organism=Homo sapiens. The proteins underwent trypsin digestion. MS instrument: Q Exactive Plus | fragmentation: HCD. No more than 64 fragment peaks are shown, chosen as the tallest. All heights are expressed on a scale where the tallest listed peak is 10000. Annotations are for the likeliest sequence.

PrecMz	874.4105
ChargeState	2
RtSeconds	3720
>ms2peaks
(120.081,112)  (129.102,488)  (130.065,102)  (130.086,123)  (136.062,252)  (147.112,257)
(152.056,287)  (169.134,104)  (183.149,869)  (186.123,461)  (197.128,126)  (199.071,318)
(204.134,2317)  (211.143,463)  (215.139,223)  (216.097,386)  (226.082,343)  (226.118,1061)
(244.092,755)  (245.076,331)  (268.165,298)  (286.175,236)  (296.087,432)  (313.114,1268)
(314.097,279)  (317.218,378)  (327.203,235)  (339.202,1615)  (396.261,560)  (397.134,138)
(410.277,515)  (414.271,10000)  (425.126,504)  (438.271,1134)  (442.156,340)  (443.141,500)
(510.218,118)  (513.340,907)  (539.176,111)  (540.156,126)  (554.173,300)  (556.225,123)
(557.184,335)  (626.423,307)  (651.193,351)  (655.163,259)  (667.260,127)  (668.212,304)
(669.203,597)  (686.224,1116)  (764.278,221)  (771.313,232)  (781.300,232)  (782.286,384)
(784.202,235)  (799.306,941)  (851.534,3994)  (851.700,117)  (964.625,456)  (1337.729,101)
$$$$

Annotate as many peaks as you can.
147.112 y1 +K, 204.134 y2 +G, 317.218 y3 +I, 414.271 y4 +P, 513.340 y5 +V, 626.423 y6 +L, 851.534 y8 +PQ, 964.625 y9 +I, 1337.729 y12 +EDE, 244.092 b2 +NE, 655.163 b5 +S(ph)ED, 784.202 b6 +E, 129.102 y1-H2O, 130.086 y1-NH3, 186.123 y2-H2O, 396.261 y4-H2O, 226.082 b2-H2O, 313.114 b3-H3PO4, 442.156 b4-H3PO4, 557.184 b5-H3PO4, 686.224 b6-H3PO4, 799.306 b7-H3PO4, 216.097 a2, 169.134 internal VP-CO, 183.149 internal IP-CO, 197.128 internal VP, 211.143 internal IP, 226.118 internal PQ, 245.076 internal ED, 268.165 internal PIG, 339.202 internal IPQ, 438.271 internal PQLV

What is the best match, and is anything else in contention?
- NES(ph)EDEIPQLVPIGK | 99%

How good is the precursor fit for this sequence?
Compared with the calculated m/z (874.4111), the error amounts to -0.7 ppm.

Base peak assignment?
The signal at m/z 414.271 is annotated y4: the last 4 residues (PIGK), charge 1+.

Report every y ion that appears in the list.
y1, y2, y3, y4, y5, y6, y8, y9 and y12.

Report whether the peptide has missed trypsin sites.
Missed sites: 0.